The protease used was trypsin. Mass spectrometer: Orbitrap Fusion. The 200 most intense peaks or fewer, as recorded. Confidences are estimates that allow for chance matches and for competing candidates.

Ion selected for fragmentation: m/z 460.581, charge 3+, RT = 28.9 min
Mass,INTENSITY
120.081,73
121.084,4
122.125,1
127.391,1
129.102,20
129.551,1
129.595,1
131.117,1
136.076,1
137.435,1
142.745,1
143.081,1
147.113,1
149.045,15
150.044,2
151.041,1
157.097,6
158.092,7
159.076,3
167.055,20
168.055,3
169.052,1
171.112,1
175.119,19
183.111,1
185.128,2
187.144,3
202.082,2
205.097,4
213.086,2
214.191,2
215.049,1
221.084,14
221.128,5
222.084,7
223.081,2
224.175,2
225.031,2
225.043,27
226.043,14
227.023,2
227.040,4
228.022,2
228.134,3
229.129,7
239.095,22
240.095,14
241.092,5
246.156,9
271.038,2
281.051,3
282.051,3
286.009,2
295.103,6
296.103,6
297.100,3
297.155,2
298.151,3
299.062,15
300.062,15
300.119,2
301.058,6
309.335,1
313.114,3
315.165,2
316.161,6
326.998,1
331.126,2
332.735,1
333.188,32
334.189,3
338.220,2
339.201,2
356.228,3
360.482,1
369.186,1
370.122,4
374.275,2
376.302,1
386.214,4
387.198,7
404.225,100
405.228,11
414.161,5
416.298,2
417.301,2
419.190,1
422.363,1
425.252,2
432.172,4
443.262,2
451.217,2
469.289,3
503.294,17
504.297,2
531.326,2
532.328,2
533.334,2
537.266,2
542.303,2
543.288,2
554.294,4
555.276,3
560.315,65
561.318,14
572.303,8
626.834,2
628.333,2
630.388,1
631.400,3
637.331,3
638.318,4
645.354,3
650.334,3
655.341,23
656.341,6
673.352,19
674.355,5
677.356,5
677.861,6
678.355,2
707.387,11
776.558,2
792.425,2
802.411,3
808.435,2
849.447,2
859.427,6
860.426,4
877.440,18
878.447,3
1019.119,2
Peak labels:
175.119 y1 +R
246.156 y2 +A
333.188 y3 +S
404.225 y4 +A
503.294 y5 +V
560.315 y6 +G
707.387 y7 +F
808.435 y8 +T
356.228 b3 +KLN
443.262 b4 +S
572.303 b5 +E
673.352 b6 +T
877.440 b8 +FG
158.092 y1-NH3
229.129 y2-NH3
316.161 y3-NH3
386.214 y4-H2O
387.198 y4-NH3
542.303 y6-H2O
543.288 y6-NH3
224.175 b2-H2O
338.220 b3-H2O
339.201 b3-NH3
425.252 b4-H2O
554.294 b5-H2O
555.276 b5-NH3
655.341 b6-H2O
802.411 b7-H2O
859.427 b8-H2O
214.191 a2
645.354 a6
849.447 a8
129.102 int GV-CO
157.097 int GV
159.076 int AS
171.112 int VA
202.082 int NS
205.097 int FG
228.134 int LN
297.155 int LNS-H2O
313.114 int NSE-H2O
315.165 int LNS
331.126 int NSE
432.172 int NSET
120.081 imm F
121.084 imm F M+1
334.189 y3 M+1
405.228 y4 M+1
504.297 y5 M+1
561.318 y6 M+1
656.341 b6-H2O M+1
674.355 b6 M+1
860.426 b8-H2O M+1
878.447 b8 M+1
First choice: KLNSETFGVASAR [99%]
Modified residues: none
Molecular formula: C59H98N18O20
Explained intensity: 64%
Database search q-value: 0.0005
Observed mass: 1378.721 Da
Residues whose order the peaks leave open: K1-N3